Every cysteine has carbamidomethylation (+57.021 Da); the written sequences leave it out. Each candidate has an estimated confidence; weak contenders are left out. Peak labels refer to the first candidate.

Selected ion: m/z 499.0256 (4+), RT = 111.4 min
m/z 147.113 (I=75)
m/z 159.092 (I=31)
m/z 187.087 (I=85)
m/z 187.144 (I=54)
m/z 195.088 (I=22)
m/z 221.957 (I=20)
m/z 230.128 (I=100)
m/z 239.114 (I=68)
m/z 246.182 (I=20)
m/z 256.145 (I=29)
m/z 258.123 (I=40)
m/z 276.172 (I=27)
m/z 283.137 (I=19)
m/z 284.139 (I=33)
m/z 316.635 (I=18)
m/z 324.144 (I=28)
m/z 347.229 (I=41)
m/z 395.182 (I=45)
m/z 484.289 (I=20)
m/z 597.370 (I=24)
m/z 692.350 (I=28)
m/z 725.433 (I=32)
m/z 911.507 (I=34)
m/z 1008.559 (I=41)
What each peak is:
* 147.113 = y1+
* 159.092 = imm W
* 230.128 = a2+
* 239.114 = int(HT)
* 246.182 = y2+
* 256.145 = int(PW-CO)
* 258.123 = b2+
* 276.172 = int(FK)
* 284.139 = int(PW)
* 324.144 = int(WH)
* 347.229 = y3+
* 395.182 = b3+
* 484.289 = y4+
* 597.370 = y5+
* 692.350 = b6-H2O+
* 725.433 = y6+
* 911.507 = y7+
* 1008.559 = y8+
Best candidate: AWHTLTFKPWQLHTVK
P(correct): 0.99
Mods: none
Formula: C97H141N25O21
Mass error: -0.0 ppm
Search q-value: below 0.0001
Source protein: Uncharacterized protein (LtaPh_1706900, A0A640KEJ8)
Species: Leishmania tarentolae
Precursor neutral mass: 1992.073 Da
Order not shown by the fragments: A1-W2, T4-K8

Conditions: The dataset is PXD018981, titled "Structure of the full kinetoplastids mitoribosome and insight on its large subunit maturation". Species listed for the study: Leishmania tarentolae and Trypanosoma cruzi cruzi. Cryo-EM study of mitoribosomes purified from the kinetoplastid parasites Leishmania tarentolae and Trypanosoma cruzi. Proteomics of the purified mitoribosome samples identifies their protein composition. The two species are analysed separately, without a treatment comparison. Proteolysis was carried out with trypsin. The instrument was Q Exactive.